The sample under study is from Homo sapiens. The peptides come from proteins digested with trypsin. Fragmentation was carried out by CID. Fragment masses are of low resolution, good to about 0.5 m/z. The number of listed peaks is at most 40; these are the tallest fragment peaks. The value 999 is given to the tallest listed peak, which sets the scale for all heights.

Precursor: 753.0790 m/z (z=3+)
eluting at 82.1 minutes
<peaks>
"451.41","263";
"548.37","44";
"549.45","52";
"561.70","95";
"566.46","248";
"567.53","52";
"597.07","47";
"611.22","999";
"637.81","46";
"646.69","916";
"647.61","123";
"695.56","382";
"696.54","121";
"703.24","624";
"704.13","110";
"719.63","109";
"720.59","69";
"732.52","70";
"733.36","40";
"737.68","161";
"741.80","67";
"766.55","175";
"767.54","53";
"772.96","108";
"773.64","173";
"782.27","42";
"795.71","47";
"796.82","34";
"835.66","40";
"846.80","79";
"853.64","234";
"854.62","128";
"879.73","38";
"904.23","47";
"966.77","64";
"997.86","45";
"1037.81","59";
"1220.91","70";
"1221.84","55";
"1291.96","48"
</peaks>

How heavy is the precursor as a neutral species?
The calculation (m/z − 1.00728) × 3 returns 2256.215 Da.

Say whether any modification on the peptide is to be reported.
Yes, this peptide has a TMTpro tag on the N-terminus, carbamidomethylation on C5 and a TMTpro tag on K15.

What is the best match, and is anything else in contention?
[+304.2071]-MIAVC[+57.0215]QNVALSAEDK[+304.2071]
Confidence: 0.99

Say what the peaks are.
611.22 b8²⁺ | 646.69 b9²⁺ | 703.24 b10²⁺ | 695.56 y3 | 451.41 y1 | 566.46 y2 | 853.64 y5 | 766.55 y4 | 737.68 b11-H2O²⁺ | 854.62 y5+i | 696.54 y3+i | 719.63 b4 | 772.96 b12-H2O²⁺ | 561.70 b7²⁺ | 1220.91 b8 | 966.77 y6 | 1037.81 y7 | 1221.84 b8+i | 767.54 y4+i | 567.53 y2+i | 1291.96 b9 | 904.23 b14²⁺ | 782.27 b12²⁺ | 835.66 y5-H2O | 879.73 b5

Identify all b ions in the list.
b4, b5, b7, b8, b9, b10, b12 and b14.

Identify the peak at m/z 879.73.
What appears at m/z 879.73 is b5, namely the first 5 residues (MIAVC), charge 1+.

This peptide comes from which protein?
Large ribosomal subunit protein uL10m (MRPL10, Q7Z7H8), residues 95 to 109.